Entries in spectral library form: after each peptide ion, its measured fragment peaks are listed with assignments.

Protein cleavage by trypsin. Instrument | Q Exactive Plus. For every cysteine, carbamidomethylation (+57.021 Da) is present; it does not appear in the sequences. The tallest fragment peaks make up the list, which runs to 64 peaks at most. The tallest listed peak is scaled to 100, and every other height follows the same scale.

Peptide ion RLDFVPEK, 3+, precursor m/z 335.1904
72.081 <100> Imm-V
86.097 <57> Imm-L/I
385.219 <57> b3+
185.164 <44>
357.249 <40>
532.287 <38> b4+
456.317 <33>
373.207 <28> y3+
70.066 <27> Imm-P
147.113 <23> y1+
120.081 <20> Imm-F
84.081 <18> Imm-K-NH3
213.159 <17>
129.102 <14> y1-H2O+
199.107 <12> int PE-CO
130.086 <11> y1-NH3+
107.049 <11>
227.102 <11> int PE
569.402 <8>
197.128 <8> int VP
258.144 <8> y2-H2O+
276.155 <8> y2+
183.149 <7>
310.212 <5>
504.291 <5> a4+
211.144 <5>
136.075 <4>
260.196 <4>
223.108 <4>
201.102 <3>
110.071 <3>
299.167 <3>
84.045 <3> Imm-E-H2O
169.133 <3> int VP-CO
339.238 <3>
175.119 <3>
270.192 <2> b2+
313.232 <2>
460.264 <2>
245.114 <2>
438.309 <2>
355.196 <1> y3-H2O+
532.367 <1>
240.133 <1>
597.323 <1>
337.185 <1>
147.044 <1>
70.069 <1>
368.190 <1> b3-NH3+
102.055 <1> Imm-E
112.087 <1> Imm-R-NH3
229.155 <1>
204.134 <1>
Estimated probability: 99%

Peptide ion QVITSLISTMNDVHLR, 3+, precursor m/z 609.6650
159.091 <100>
1072.517 <54> y9+
753.396 <40> y6+
239.113 <28>
985.486 <25> y8+
200.139 <25> a2+
130.065 <25>
301.155 <25>
900.417 <22>
183.113 <20>
524.332 <20> y4+
352.197 <11>
280.164 <11>
639.304 <10>
132.080 <10>
175.119 <10> y1+
284.159 <10>
1185.620 <10> y10+
136.075 <9>
129.103 <9>
201.123 <8>
425.261 <8> y3+
884.434 <8> y7+
624.373 <8> b6-H2O+
173.128 <8>
228.133 <8> b2+
182.128 <7>
606.360 <7>
203.117 <7>
476.251 <7>
600.170 <6>
318.179 <6>
187.144 <6>
395.836 <5>
171.076 <5>
Estimated probability: 99%

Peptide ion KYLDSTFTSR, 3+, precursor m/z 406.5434
120.081 <100> Imm-F
86.097 <69> Imm-L/I
363.198 <63> y3+
510.266 <48> y4+
129.102 <33>
136.076 <33> Imm-Y
161.092 <23>
357.183 <21>
262.150 <20> y2+
125.071 <20>
175.118 <19> y1+
163.107 <10>
520.276 <10> b4+
199.180 <10>
492.256 <9> y4-H2O+
110.071 <9>
158.093 <8> y1-NH3+
221.128 <8>
147.113 <8>
102.055 <8>
340.157 <8>
130.086 <5>
249.160 <5>
319.173 <4>
651.327 <4>
708.356 <4> b6+
114.055 <4>
585.333 <4>
245.124 <4> y2-NH3+
159.076 <4>
98.060 <4>
120.073 <4>
173.128 <4>
185.128 <3>
88.040 <3> Imm-D
561.338 <3>
607.308 <3> b5+
672.334 <3>
207.111 <3>
295.151 <3> b5-H2O++
169.098 <3>
103.055 <3>
519.278 <3>
292.164 <3> b2+
664.340 <3>
392.180 <3> int YLD
690.339 <3> b6-H2O+
474.269 <3>
126.055 <3>
185.165 <3>
567.277 <3>
108.045 <2>
231.110 <2>
85.084 <2>
143.081 <2>
187.071 <2>
143.117 <2>
116.071 <2>
Estimated probability: 99%